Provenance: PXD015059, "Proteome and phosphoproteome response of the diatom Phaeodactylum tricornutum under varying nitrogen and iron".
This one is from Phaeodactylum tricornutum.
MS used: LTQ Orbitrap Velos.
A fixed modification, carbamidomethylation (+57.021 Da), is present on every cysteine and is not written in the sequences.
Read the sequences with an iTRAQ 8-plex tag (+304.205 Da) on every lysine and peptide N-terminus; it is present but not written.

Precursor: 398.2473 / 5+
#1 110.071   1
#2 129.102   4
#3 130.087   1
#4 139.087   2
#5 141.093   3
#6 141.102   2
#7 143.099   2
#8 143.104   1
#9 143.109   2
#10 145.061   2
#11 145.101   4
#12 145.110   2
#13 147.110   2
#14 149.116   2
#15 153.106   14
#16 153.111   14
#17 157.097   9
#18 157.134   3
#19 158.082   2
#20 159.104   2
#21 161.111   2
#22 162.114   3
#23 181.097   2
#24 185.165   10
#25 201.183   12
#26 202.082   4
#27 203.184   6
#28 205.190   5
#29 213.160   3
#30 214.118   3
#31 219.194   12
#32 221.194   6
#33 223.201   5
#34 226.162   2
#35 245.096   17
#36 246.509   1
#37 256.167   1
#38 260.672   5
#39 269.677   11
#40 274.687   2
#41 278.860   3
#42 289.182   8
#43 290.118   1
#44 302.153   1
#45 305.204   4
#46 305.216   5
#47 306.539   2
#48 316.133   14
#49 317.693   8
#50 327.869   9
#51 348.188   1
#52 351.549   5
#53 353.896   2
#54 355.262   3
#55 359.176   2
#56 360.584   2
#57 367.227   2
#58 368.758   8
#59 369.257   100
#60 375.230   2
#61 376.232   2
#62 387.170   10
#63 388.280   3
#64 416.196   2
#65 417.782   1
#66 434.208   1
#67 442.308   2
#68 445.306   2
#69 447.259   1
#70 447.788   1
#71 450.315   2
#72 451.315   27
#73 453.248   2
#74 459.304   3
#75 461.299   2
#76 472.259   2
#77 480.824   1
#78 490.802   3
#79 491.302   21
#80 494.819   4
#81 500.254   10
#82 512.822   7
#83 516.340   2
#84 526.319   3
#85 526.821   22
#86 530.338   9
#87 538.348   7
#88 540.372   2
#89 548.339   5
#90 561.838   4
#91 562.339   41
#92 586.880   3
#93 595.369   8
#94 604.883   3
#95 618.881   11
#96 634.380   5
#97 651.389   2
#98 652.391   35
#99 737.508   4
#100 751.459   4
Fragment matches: 451.315 y1 +K, 226.162 y1(2+), 538.348 y2 +S, 269.677 y2(2+), 595.369 y3 +G, 652.391 y4 +G, 751.459 y5 +V, 376.232 y5(2+), 737.508 b1 +K, 369.257 b1(2+), 417.782 b2(2+) +P, 491.302 b3(2+) +M(ox), 526.821 b4(2+) +A, 562.339 b5(2+) +A, 618.881 b6(2+) +I, 260.672 y2-H2O(2+), 289.182 y3-H2O(2+), 634.380 y4-H2O, 317.693 y4-H2O(2+), 367.227 y5-H2O(2+), 129.102 int VG-CO, 145.061 int GS, 157.097 int VG, 185.165 int IV-CO, 202.082 int GGS, 213.160 int IV, 214.118 int VGG, 245.096 int PM(ox), 256.167 int AAI, 290.118 int M(ox)AA, 316.133 int PM(ox)A, 387.170 int PM(ox)AA, 500.254 int PM(ox)AAI, 305.216 whole tag
Possible sequences:
1. KPM(ox)AAIVGGSK (probable)
PTMs: oxidation on M3
Error: -3.2 ppm
Backbone bonds with an ion: 10 of 10